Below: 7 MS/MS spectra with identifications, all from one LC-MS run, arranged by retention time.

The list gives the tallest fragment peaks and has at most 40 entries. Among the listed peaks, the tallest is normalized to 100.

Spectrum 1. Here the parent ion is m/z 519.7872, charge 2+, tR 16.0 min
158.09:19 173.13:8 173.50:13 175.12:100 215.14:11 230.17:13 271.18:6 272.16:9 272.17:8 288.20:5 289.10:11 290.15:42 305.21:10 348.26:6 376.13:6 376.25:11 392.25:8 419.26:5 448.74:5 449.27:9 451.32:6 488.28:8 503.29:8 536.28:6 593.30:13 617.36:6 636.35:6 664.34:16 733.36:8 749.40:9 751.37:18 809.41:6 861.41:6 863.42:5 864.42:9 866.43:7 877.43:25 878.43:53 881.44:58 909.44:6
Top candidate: [TMTpro]-AC[Carbamidomethyl]GASLR
Chance of being right: 99%
Modifications: a TMTpro tag on the N-terminus and carbamidomethylation on C2
Elemental formula: C36[13C]7H76N12[15N]2O13S
Share of listed intensity explained: 44%
Stretches of unproven order: none
Ion assignments: {"y1": 175.12, "y1-17": 158.09, "b5": 751.37, "b4": 664.34, "b3": 593.30, "internal C[Carbamidomethyl]GA": 289.10, "b1": 376.25, "cleaved tag": 305.21, "internal ASL": 272.16, "b5-18": 733.36, "y5": 503.29, "internal C[Carbamidomethyl]GAS": 376.13, "y2-17": 271.18, "b2": 536.28, "a4": 636.35, "a1": 348.26, "y2": 288.20}

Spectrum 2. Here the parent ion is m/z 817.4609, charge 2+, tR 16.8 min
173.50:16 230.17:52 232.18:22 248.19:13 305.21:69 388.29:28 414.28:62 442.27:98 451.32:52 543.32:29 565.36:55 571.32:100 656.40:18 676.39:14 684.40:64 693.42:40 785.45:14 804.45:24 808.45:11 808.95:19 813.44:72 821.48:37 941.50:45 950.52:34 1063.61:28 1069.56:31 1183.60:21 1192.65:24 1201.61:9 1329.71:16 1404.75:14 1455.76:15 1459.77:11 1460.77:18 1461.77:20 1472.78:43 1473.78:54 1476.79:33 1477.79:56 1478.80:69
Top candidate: [TMTpro]-HYMITLEVPAR
Chance of being right: 90%
Modifications: a TMTpro tag on the N-terminus
Elemental formula: C68[13C]7H121N17[15N]2O19S
Share of listed intensity explained: 40%
Stretches of unproven order: Y2-I4, V8-A10
Ion assignments: {"y5": 571.32, "b1": 442.27, "cleaved tag": 305.21, "y6": 684.40, "a1": 414.28, "b5": 950.52, "b6": 1063.61, "b7": 1192.65, "b10 2nd isotope": 1461.77, "precursor-17^2+": 808.95, "b10 isotope": 1460.77, "y7": 785.45, "b10": 1459.77, "precursor-18^2+": 808.45}

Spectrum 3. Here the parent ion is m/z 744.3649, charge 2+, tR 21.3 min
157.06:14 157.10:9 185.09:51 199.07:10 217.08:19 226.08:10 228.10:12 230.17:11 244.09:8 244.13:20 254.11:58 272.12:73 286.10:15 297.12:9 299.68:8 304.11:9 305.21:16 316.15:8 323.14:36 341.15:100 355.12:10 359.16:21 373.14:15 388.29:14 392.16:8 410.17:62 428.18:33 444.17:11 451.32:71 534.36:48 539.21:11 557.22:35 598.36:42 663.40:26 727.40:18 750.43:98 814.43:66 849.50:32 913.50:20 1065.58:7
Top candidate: [Acetyl]-AASSSEVSEM[Oxidation]K[TMTpro]
Chance of being right: 99%
Modifications: acetylation on the N-terminus, oxidation on M10 and a TMTpro tag on K11
Elemental formula: C54[13C]7H103N13[15N]2O25S
Share of listed intensity explained: 79%
Stretches of unproven order: A1-A2, S5-E6
Ion assignments: {"b4-18": 341.15, "y4-64": 750.43, "b3": 272.12, "y1": 451.32, "y4": 814.43, "b3-18": 254.11, "b2": 185.09, "y2-64": 534.36, "y2": 598.36, "b6-18": 557.22, "b5-18": 428.18, "y5-64": 849.50, "y3-64": 663.40, "b4": 359.16, "y5": 913.50, "a3": 244.13, "internal SE": 217.08, "y3": 727.40, "cleaved tag": 305.21, "internal SSE-18": 286.10, "internal SE-18": 199.07, "internal SSE": 304.11, "a2": 157.10, "internal SEV": 316.15, "y7-64": 1065.58}

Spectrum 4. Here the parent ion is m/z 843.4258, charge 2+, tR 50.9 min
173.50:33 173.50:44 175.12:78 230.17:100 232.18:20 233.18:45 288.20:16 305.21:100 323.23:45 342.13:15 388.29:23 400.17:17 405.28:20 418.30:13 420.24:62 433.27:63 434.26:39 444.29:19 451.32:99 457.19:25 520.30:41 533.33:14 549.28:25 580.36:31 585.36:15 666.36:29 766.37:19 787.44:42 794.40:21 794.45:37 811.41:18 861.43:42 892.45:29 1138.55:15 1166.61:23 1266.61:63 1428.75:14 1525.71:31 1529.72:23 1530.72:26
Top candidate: [TMTpro]-DLC[Carbamidomethyl]TPETGVSFR
Chance of being right: 90%
Modifications: a TMTpro tag on the N-terminus and carbamidomethylation on C3
Elemental formula: C66[13C]7H117N17[15N]2O24S
Share of listed intensity explained: 28%
Stretches of unproven order: C3-T4, P5-E6, T7-F11
Ion assignments: {"cleaved tag": 305.21, "y1": 175.12, "y11": 1266.61, "b1": 420.24, "y8": 892.45, "y6": 666.36, "b4": 794.40, "b2": 533.33}

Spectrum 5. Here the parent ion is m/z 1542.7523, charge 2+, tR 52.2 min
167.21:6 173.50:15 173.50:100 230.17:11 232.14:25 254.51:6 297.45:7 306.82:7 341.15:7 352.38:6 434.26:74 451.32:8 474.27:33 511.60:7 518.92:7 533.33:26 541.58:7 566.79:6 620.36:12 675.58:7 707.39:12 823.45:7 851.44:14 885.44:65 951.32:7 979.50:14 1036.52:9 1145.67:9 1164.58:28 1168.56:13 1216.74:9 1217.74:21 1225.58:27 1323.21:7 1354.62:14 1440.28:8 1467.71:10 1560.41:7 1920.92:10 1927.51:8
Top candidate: [TMTpro]-EVSSGSQGQPEGAVIEGPGEPGAADLEGR
Chance of being right: 99%
Modifications: a TMTpro tag on the N-terminus
Elemental formula: C122[13C]7H207N35[15N]2O50
Share of listed intensity explained: 59%
Stretches of unproven order: G5-S6, P10-V14, P18-E20, P21-D25, L26-E27, G28-R29
Ion assignments: {"b1": 434.26, "y9": 885.44, "y4": 474.27, "b9": 1164.58, "y13": 1225.58, "b2": 533.33, "y2": 232.14, "b7": 979.50, "b6": 851.44, "y14": 1354.62, "y12": 1168.56, "b3": 620.36, "b4": 707.39, "y15": 1467.71, "y20": 1920.92, "b8": 1036.52, "internal EGPG": 341.15, "a6": 823.45}

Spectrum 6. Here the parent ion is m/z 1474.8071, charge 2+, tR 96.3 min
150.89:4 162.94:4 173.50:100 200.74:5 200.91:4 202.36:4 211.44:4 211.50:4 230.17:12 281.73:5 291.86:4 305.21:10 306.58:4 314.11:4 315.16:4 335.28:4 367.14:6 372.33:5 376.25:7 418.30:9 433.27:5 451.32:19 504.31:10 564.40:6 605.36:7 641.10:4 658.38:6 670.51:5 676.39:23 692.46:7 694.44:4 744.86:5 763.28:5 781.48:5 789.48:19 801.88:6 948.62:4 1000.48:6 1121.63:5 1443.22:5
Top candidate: [TMTpro]-AQTALPYAMNSEFSSVLAAQLK[TMTpro]
Chance of being right: 90%
Modifications: a TMTpro tag on the N-terminus and a TMTpro tag on K22
Elemental formula: C120[13C]14H216N28[15N]4O39S
Share of listed intensity explained: 32%
Stretches of unproven order: P6-A19
Ion assignments: {"b4": 676.39, "y1": 451.32, "b5": 789.48, "b2": 504.31, "cleaved tag": 305.21, "b3": 605.36, "y3": 692.46, "b1": 376.25, "b4-18": 658.38, "y2": 564.40}

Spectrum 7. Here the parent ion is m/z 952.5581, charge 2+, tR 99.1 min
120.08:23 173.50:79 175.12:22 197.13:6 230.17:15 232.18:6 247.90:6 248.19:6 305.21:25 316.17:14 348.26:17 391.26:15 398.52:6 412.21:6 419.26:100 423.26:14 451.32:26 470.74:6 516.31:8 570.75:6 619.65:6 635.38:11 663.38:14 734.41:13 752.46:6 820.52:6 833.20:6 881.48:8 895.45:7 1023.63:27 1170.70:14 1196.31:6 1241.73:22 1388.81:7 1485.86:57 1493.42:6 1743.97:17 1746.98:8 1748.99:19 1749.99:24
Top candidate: [TMTpro]-NPFAFAPVLLNVAAR
Chance of being right: 90%
Modifications: a TMTpro tag on the N-terminus
Elemental formula: C84[13C]7H143N21[15N]2O21
Share of listed intensity explained: 56%
Stretches of unproven order: A6-A14
Ion assignments: {"b1": 419.26, "y14": 1485.86, "y10": 1023.63, "cleaved tag": 305.21, "F immonium": 120.08, "y1": 175.12, "y12": 1241.73, "a1": 391.26, "b3": 663.38, "internal PFA": 316.17, "y11": 1170.70, "b4": 734.41, "a3": 635.38, "b2": 516.31, "b5": 881.48, "y13": 1388.81, "internal PV": 197.13}

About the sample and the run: Sampled organism(s): Rattus norvegicus. The sample: material: whole brain. Proteins were cut into peptides with trypsin. MS/MS on Orbitrap Fusion, fragmentation by HCD.